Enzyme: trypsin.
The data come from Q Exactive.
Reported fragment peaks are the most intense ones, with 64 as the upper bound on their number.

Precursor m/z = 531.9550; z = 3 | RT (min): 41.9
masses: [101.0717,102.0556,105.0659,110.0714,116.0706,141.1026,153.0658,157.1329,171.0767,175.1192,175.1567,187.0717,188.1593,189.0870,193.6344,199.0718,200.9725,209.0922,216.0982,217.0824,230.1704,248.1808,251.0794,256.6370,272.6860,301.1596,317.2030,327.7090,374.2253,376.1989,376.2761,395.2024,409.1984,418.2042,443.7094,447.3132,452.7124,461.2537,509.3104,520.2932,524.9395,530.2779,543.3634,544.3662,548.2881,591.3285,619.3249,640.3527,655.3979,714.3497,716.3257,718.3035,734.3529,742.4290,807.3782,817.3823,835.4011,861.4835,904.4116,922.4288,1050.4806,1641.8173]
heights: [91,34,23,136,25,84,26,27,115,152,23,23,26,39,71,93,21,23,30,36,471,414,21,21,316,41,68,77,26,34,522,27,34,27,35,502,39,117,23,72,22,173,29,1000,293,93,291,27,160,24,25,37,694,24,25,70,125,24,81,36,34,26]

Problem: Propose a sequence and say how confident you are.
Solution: [TMT6plex]-SGSSADTSQPAK[TMT6plex] - secure, 99%

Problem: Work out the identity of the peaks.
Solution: 376.2761 y_1 | 447.3132 y_2 | 544.3662 y_3 | 272.6860 y_3^2+ | 317.2030 b_1 | 374.2253 b_2 | 461.2537 b_3 | 548.2881 b_4 | 619.3249 b_5 | 734.3529 b_6 | 835.4011 b_7 | 922.4288 b_8 | 655.3979 y_4-NH3 | 742.4290 y_5-NH3 | 530.2779 b_4-H2O | 817.3823 b_7-H2O | 520.2932 a_4 | 591.3285 a_5 | 171.0767 internal TS-H2O | 187.0717 internal AD | 189.0870 internal TS | 199.0718 internal DT-H2O | 216.0982 internal SQ | 217.0824 internal DT | 101.0717 Imm-Q | 230.1704 tag ion

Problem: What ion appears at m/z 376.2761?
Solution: m/z 376.2761, ion y_1, the last residue (K), charge 1+.

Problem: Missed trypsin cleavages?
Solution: It has none.

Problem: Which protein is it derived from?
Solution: Inter-alpha-trypsin inhibitor heavy chain 4 (ITIH4, A0ABI7XZM6), residues 768 to 779.

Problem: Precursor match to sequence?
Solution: The mass error is +1.3 ppm, as the calculated m/z is 531.9543.